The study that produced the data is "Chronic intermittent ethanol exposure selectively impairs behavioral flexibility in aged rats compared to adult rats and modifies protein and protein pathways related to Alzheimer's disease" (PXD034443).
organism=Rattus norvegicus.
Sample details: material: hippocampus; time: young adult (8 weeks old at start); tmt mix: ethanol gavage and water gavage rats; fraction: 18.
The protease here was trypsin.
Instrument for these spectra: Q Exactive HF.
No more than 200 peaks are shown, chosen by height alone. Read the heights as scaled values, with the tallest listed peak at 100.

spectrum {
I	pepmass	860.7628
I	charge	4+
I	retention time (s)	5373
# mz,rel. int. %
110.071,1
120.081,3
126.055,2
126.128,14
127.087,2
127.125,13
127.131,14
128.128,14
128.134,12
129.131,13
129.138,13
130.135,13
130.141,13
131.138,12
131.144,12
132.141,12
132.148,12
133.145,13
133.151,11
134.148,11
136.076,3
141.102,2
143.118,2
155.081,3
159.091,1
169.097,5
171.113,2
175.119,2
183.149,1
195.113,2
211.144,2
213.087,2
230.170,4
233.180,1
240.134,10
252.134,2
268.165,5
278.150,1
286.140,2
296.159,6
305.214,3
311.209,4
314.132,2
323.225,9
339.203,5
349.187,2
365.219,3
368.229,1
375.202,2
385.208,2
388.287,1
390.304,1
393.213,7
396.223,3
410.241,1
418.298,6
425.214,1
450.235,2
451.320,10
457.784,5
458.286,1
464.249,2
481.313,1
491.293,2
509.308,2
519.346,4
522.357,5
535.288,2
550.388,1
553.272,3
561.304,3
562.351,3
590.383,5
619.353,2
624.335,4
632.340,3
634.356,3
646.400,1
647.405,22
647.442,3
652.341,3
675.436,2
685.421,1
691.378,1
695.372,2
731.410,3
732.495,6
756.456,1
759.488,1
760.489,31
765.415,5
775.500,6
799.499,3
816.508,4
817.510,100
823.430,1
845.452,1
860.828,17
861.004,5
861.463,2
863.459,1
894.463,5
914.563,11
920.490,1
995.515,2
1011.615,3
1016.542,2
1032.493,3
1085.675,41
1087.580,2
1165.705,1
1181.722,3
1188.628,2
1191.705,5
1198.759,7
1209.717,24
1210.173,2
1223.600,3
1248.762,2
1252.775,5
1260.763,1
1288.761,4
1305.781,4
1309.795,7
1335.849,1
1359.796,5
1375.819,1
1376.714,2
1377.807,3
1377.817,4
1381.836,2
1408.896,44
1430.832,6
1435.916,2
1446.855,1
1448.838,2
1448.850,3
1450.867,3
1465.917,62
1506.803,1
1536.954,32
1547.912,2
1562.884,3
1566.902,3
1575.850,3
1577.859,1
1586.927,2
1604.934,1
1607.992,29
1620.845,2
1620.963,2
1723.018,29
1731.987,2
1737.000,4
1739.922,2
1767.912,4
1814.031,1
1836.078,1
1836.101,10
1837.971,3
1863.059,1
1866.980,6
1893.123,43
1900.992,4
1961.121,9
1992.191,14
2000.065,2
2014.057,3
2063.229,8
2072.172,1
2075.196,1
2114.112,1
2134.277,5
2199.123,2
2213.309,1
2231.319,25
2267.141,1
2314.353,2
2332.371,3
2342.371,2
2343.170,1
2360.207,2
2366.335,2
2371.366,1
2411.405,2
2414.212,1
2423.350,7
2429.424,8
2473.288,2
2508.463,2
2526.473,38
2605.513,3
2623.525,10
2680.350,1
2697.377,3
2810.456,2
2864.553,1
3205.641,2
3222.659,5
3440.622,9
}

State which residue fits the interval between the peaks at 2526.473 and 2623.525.
The gap amounts to 97.052; the matching residue is proline (P) at residue mass 97.053.

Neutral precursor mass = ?
Result 3439.022 Da; calc: (m/z − 1.00728) × 4.

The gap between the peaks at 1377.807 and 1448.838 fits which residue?
The residue matching the gap of 71.031 is alanine (A), residue mass 71.037.

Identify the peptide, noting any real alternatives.
* [TMTpro]-LTAGLGPPPTPAAVGLDAAGPLLPGRPQVK[TMTpro] [very strong]

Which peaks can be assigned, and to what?
reporter 126.128, internal-GP-CO 127.087, reporter 127.125, reporter 127.131, reporter 128.128, reporter 128.134, reporter 129.131, reporter 129.138, reporter 130.135, reporter 130.141, reporter 131.138, reporter 131.144, reporter 132.141, reporter 132.148, reporter 133.145, reporter 133.151, reporter 134.148, internal-PA-CO 141.102, internal-GL-CO 143.118, internal-GP 155.081, internal-PA 169.097, internal-GL 171.113, internal-PL-CO 183.149, internal-PP 195.113, internal-PL 211.144, internal-PAA 240.134, internal-GPP 252.134, internal-LGP 268.165, internal-PPT-H2O 278.150, internal-GLD 286.140, internal-PPT 296.159, tag ion 305.214, y5+++ 311.209, internal-PAAV 339.203, internal-GPPP 349.187, internal-LGPP 365.219, internal-VGLD 385.208, a1+ 390.304, internal-PPPT 393.213, internal-PAAVG 396.223, b1+ 418.298, y1+ 451.320, internal-PPTPA 464.249, internal-PAAVGL 509.308, b2+ 519.346, internal-PPTPAA 535.288, y2+ 550.388, internal-PPPTPA 561.304, b3+ 590.383, b4+ 647.405, a5+ 732.495, b5+ 760.489, y4+ 775.500, b6-H2O+ 799.499, b6+ 817.510, b7+ 914.563, b8+ 1011.615, y7+ 1085.675, y8-NH3+ 1181.722, b10-H2O+ 1191.705, y8+ 1198.759, b10+ 1209.717, b11-H2O+ 1288.761, b12-H2O+ 1359.796, b12+ 1377.807, y10+ 1408.896, b13-H2O+ 1430.832, b13+ 1448.838, y11+ 1465.917, y12+ 1536.954, b14+ 1547.912, b15-H2O+ 1586.927, b15+ 1604.934, y13+ 1607.992, y14+ 1723.018, y15+ 1836.101, y16+ 1893.123, y17+ 1992.191, y18+ 2063.229, y19+ 2134.277, y20-H2O+ 2213.309, y20+ 2231.319, y21-H2O+ 2314.353, y21+ 2332.371, y22-H2O+ 2411.405, y22+ 2429.424, y23-H2O+ 2508.463, y23+ 2526.473, y24-H2O+ 2605.513, y24+ 2623.525

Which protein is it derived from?
Carboxypeptidase D (Cpd, Q9JHW1), residues 104 to 133.

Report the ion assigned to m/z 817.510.
The m/z 817.510 peak is b6+, meaning the first 6 residues (LTAGLG), charge 1+.

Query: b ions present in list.
b1, b2, b3, b4, b5, b6, b7, b8, b10, b12, b13, b14 and b15.